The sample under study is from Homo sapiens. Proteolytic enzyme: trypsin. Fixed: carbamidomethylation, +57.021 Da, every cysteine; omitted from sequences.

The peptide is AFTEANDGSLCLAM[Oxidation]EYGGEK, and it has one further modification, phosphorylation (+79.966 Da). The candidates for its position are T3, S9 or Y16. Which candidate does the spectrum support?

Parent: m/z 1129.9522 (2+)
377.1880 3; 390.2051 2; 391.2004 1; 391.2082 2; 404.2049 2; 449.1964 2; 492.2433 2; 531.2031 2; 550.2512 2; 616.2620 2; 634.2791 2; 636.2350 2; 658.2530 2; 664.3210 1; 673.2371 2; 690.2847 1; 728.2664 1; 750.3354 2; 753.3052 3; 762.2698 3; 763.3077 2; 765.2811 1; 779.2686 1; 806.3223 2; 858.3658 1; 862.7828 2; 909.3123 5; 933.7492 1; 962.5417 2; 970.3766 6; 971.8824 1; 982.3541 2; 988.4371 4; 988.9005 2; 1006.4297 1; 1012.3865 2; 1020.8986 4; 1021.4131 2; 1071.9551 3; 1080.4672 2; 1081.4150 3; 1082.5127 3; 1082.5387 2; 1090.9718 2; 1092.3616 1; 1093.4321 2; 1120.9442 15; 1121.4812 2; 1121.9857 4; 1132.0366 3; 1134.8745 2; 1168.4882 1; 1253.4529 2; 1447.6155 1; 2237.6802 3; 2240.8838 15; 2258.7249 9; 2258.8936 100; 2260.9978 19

Result: site Y16, AFTEANDGSLCLAM[Oxidation]EY[Phospho]GGEK. Agreement with y6 at 762.2698, y7 at 909.3123 and y10 at 1253.4529 is found for Y16 but not for S9. Checked against y6 at 762.2698, y7 at 909.3123 and y17^2+ at 970.3766: Y16 fits, no fit for T3.

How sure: very high
Fragment annotation: 390.2051 = y4 | 762.2698 = y6 | 909.3123 = y7 | 1093.4321 = y9 | 1253.4529 = y10 | 970.3766 = y17^2+ | 1020.8986 = y18^2+ | 449.1964 = b4 | 634.2791 = b6 | 806.3223 = b8 | 1006.4297 = b10 | 988.9005 = y18-CH4SO^2+ | 1012.3865 = y18-NH3^2+ | 616.2620 = b6-H2O | 988.4371 = b10-H2O | 1120.9442 = p-H2O^2+ | 2258.8936 = p